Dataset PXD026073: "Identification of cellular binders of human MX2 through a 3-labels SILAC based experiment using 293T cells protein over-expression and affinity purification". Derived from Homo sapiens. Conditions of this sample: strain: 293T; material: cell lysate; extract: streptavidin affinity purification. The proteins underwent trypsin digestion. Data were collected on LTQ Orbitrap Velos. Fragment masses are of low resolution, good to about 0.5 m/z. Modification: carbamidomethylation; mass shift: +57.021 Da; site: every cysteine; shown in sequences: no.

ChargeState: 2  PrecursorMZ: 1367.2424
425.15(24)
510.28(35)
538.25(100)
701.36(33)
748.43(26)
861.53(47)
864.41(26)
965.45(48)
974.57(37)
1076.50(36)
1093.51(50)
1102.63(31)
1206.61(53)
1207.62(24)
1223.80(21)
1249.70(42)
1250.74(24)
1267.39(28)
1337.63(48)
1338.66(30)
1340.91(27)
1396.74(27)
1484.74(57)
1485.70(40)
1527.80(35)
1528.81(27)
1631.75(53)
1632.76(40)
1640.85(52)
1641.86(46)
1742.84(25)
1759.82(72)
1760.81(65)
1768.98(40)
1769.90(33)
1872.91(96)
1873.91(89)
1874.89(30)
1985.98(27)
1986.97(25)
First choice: ISSHIPLIIQFFMLQTYGQQLQK 99%
PTMs: none
Formula: C128H201N31O33S
Theoretical neutral mass: 2732.4724 Da
Precursor mass error: -0.8 ppm
Bond coverage: 15 of 22
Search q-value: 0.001
Protein: Interferon-induced GTP-binding protein Mx1 (MX1, P20591)
Position in protein: 592-614
Taxon: Homo sapiens
Observed mass: 2732.470 Da
Residues whose order the peaks leave open: I1-S2, P6-L7, G18-K23
Explained peaks:
- 425.15: b4+
- 510.28: a5+
- 538.25: b5+
- 701.36: y6+
- 748.43: b7+
- 861.53: b8+
- 864.41: y7+
- 965.45: y8+
- 974.57: b9+
- 1076.50: y9-NH3+
- 1093.51: y9+
- 1102.63: b10+
- 1206.61: y10+
- 1207.62: y10+ 13C
- 1223.80: y20++
- 1249.70: b11+
- 1250.74: b11+ 13C
- 1267.39: y21++
- 1337.63: y11+
- 1338.66: y11+ 13C
- 1396.74: b12+
- 1484.74: y12+
- 1485.70: y12+ 13C
- 1527.80: b13+
- 1528.81: b13+ 13C
- 1631.75: y13+
- 1632.76: y13+ 13C
- 1640.85: b14+
- 1641.86: b14+ 13C
- 1742.84: y14-NH3+
- 1759.82: y14+
- 1760.81: y14+ 13C
- 1768.98: b15+
- 1769.90: b15+ 13C
- 1872.91: y15+
- 1873.91: y15+ 13C
- 1985.98: y16+
- 1986.97: y16+ 13C